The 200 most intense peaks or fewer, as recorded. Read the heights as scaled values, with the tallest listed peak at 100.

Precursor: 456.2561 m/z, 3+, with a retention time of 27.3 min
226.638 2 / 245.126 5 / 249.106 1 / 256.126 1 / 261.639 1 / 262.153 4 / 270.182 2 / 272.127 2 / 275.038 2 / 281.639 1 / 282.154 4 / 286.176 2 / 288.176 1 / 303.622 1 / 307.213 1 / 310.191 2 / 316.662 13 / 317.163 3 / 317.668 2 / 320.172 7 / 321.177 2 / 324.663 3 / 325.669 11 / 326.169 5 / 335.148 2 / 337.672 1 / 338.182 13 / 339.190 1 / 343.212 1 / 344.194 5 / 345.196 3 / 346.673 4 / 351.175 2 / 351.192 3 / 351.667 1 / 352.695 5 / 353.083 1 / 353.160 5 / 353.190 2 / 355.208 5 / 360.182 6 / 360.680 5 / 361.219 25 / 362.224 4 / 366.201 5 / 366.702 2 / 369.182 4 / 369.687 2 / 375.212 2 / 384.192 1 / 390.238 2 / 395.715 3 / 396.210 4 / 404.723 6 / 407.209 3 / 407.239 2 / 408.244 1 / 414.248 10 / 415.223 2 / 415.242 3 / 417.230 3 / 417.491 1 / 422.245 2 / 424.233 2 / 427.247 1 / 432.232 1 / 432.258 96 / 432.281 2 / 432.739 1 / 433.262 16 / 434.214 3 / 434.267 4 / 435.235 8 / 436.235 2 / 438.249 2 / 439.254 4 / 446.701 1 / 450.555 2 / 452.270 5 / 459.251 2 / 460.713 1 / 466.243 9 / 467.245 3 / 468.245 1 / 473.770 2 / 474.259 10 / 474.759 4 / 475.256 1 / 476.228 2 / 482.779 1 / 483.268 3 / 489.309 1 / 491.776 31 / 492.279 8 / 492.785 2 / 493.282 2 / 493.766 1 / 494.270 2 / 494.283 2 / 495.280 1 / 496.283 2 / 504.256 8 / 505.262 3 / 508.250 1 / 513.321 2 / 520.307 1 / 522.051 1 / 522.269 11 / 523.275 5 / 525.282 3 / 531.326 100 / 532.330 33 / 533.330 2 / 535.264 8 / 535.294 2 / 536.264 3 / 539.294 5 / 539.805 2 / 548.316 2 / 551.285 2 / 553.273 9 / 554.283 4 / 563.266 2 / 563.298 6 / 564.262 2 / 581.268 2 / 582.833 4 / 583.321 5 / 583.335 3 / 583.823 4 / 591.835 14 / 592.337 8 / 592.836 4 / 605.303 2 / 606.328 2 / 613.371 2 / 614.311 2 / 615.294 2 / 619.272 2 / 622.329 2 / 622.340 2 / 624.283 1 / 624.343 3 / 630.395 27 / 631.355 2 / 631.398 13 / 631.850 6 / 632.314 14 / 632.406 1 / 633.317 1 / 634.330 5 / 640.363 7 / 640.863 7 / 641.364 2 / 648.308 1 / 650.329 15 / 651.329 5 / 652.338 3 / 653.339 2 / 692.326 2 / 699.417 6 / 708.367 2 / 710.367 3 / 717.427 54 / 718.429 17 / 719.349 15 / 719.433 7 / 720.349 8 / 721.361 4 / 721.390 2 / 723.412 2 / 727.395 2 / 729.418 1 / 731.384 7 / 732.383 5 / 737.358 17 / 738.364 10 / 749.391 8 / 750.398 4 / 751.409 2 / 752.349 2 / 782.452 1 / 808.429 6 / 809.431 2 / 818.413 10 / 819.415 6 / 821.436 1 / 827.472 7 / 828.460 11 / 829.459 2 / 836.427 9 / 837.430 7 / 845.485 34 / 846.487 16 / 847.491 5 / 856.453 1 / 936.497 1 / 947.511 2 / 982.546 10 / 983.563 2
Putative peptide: SPSIHQSVVAVSR, probability 0.99
Calculated mass: 1365.7365 Da | Error: +7.3 ppm | Explained intensity: 77% | Bonds covered: 11 of 12 | Organism: Homo sapiens | Precursor neutral mass: 1365.746 Da
Interpreted peaks:
262.153 → y2
361.219 → y3
432.258 → y4
531.326 → y5
630.395 → y6
717.427 → y7
845.485 → y8
982.546 → y9
491.776 → y9²⁺
548.316 → y10²⁺
591.835 → y11²⁺
640.363 → y12²⁺
427.247 → y12³⁺
272.127 → b3
522.269 → b5
261.639 → b5²⁺
650.329 → b6
325.669 → b6²⁺
737.358 → b7
369.182 → b7²⁺
836.427 → b8
245.126 → y2-NH3
343.212 → y3-H2O
344.194 → y3-NH3
414.248 → y4-H2O
513.321 → y5-H2O
613.371 → y6-NH3
699.417 → y7-H2O
827.472 → y8-H2O
828.460 → y8-NH3
483.268 → y9-NH3²⁺
539.805 → y10-NH3²⁺
582.833 → y11-H2O²⁺
583.321 → y11-NH3²⁺
631.355 → y12-H2O²⁺
631.850 → y12-NH3²⁺
504.256 → b5-H2O
632.314 → b6-H2O
316.662 → b6-H2O²⁺
719.349 → b7-H2O
360.182 → b7-H2O²⁺
818.413 → b8-H2O
459.251 → b9-H2O²⁺
494.270 → a5
622.329 → a6
808.429 → a8
270.182 → int VVA
286.176 → int SVV
320.172 → int SIH-H2O
335.148 → int HQS-H2O
338.182 → int SIH
353.160 → int HQS
435.235 → int PSIH
466.243 → int SIHQ
563.298 → int PSIHQ
317.163 → b6-H2O²⁺ iso1
317.668 → b6-H2O²⁺ iso2
321.177 → int SIH-H2O iso1
326.169 → b6²⁺ iso1
345.196 → y3-NH3 iso1
360.680 → b7-H2O²⁺ iso1
362.224 → y3 iso1
369.687 → b7²⁺ iso1
433.262 → y4 iso1
434.267 → y4 iso2
436.235 → int PSIH iso1
467.245 → int SIHQ iso1
468.245 → int SIHQ iso2
492.279 → y9²⁺ iso1
505.262 → b5-H2O iso1
523.275 → b5 iso1
532.330 → y5 iso1
533.330 → y5 iso2
583.335 → y11-H2O²⁺ iso1
583.823 → y11-NH3²⁺ iso1
592.337 → y11²⁺ iso1
592.836 → y11²⁺ iso2
631.398 → y6 iso1
632.406 → y6 iso2
633.317 → b6-H2O iso1
640.863 → y12²⁺ iso1
641.364 → y12²⁺ iso2
651.329 → b6 iso1
718.429 → y7 iso1
719.433 → y7 iso2
720.349 → b7-H2O iso1
738.364 → b7 iso1
809.431 → a8 iso1
819.415 → b8-H2O iso1
829.459 → y8-NH3 iso1
837.430 → b8 iso1
846.487 → y8 iso1
847.491 → y8 iso2

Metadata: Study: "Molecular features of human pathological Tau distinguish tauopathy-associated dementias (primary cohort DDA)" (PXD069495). Sample organism: Homo sapiens. Sample details: material: cerebral cortex; clinical group: Alzheimer disease; extract: sarkosyl-insoluble fraction. Proteolytic enzyme: trypsin. Mass spectrometer used: timsTOF Pro.